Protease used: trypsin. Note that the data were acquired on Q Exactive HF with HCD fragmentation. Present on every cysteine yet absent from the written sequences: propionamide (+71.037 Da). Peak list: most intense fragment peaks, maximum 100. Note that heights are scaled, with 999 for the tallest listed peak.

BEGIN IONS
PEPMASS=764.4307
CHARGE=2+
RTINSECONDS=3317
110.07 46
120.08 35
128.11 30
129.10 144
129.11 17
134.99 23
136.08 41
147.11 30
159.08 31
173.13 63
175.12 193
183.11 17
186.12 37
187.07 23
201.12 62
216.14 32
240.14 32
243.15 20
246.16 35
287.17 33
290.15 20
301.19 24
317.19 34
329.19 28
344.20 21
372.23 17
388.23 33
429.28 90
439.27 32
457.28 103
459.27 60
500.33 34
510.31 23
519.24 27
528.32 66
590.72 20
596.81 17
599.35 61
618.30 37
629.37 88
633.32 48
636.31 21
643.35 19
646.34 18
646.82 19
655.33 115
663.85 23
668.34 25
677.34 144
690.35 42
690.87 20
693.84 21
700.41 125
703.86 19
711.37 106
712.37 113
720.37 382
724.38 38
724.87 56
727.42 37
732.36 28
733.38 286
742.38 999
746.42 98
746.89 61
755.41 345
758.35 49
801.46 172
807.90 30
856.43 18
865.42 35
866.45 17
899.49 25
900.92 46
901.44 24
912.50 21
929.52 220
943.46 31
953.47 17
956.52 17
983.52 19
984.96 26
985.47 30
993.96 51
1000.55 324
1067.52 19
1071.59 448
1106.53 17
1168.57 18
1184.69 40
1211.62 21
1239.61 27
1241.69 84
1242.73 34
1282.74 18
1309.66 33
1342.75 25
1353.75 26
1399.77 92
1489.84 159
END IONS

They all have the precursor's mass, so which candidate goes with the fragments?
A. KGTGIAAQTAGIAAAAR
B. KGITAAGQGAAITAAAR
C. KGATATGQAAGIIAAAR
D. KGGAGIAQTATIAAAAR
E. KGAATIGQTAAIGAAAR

Answer: A

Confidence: 0.99
Annotated peaks: 1071.59 -> y12+, 1000.55 -> y11+, 929.52 -> y10+, 175.12 -> y1+, 801.46 -> y9+, 700.41 -> y8+, 457.28 -> b5+, 1399.77 -> y16+, 429.28 -> a5+, 629.37 -> y7+, 1241.69 -> y14+, 528.32 -> b6+, 599.35 -> b7+, 459.27 -> y5+, 1184.69 -> y13+, 727.42 -> b8+, 186.12 -> b2+, 246.16 -> y2+, 317.19 -> y3+, 287.17 -> b3+, 388.23 -> y4+, 439.27 -> b5-H2O+, 329.19 -> int GTGI, 1353.75 -> b16+, 1342.75 -> y15+, 899.49 -> b10+, 510.31 -> b6-H2O+, 912.50 -> y10-NH3+, 344.20 -> b4+, 983.52 -> y11-NH3+, 1282.74 -> b15+, 956.52 -> b11+, 129.11 -> immonium R